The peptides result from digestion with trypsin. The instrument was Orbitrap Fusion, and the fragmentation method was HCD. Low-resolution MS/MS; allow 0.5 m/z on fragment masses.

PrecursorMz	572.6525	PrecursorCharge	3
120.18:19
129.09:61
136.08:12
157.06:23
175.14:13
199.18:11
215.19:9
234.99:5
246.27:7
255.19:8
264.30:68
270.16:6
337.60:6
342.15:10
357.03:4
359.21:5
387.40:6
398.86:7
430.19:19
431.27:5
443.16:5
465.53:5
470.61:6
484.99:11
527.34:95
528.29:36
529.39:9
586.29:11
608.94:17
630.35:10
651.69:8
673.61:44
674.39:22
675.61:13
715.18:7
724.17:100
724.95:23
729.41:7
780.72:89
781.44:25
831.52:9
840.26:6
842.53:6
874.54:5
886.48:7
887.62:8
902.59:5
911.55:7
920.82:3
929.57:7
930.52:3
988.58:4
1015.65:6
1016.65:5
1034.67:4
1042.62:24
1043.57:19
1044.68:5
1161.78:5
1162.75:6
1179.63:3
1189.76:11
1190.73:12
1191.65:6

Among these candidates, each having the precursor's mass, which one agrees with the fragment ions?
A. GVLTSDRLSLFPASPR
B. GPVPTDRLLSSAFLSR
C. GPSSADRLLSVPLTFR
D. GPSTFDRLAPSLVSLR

Choice A (GVLTSDRLSLFPASPR). How many b and y ions does each candidate match? 21 for A, 2 for B, 2 for C and 8 for D.

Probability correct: 99%
Fragment annotation: [(120.18, "Imm-F"), (129.09, "a_2"), (157.06, "b_2"), (175.14, "y_1"), (255.19, "y_2-NH3"), (264.30, "y_5^2"), (270.16, "b_3"), (342.15, "y_3-NH3"), (359.21, "y_3"), (430.19, "y_4"), (431.27, "y_4 iso1"), (465.53, "b_9^2"), (527.34, "y_5"), (528.29, "y_5 iso1"), (586.29, "b_11-H2O^2"), (630.35, "y_11^2"), (673.61, "y_12^2"), (674.39, "y_6"), (724.17, "y_13^2"), (729.41, "b_7"), (780.72, "y_14^2"), (842.53, "b_8"), (874.54, "y_8"), (911.55, "b_9-H2O"), (929.57, "b_9"), (930.52, "b_9 iso1"), (1042.62, "b_10"), (1043.57, "b_10 iso1"), (1189.76, "b_11")]